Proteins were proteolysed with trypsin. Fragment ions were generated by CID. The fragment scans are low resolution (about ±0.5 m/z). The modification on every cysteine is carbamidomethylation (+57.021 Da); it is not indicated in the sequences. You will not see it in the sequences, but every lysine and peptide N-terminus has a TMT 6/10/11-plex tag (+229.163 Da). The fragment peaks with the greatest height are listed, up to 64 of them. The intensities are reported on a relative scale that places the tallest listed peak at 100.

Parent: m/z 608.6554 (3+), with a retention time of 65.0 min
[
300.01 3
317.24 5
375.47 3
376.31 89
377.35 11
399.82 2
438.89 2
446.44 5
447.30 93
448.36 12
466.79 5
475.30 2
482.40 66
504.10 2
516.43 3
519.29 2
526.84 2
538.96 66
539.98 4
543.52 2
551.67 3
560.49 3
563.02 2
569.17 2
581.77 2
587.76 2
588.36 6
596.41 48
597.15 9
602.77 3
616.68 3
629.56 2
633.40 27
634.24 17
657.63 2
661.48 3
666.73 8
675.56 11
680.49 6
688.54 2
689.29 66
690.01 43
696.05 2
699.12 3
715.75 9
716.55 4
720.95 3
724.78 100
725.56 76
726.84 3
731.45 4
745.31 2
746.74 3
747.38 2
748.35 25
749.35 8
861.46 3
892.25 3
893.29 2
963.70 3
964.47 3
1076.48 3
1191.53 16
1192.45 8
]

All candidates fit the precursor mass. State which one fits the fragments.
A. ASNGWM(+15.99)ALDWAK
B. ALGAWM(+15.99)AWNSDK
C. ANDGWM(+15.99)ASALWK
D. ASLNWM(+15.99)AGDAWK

Best fit: A

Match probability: 0.99
Fragment ions: 376.31 [y1], 377.35 [y1 M+1], 447.30 [y2], 448.36 [y2 M+1], 466.79 [y6++], 482.40 [b7++], 538.96 [b8++], 596.41 [b9++], 633.40 [y3], 689.29 [b10++], 715.75 [b11-H2O++], 724.78 [b11++], 745.31 [b5], 748.35 [y4], 749.35 [y4 M+1], 861.46 [y5], 1076.48 [b8], 1191.53 [b9], 1192.45 [b9 M+1]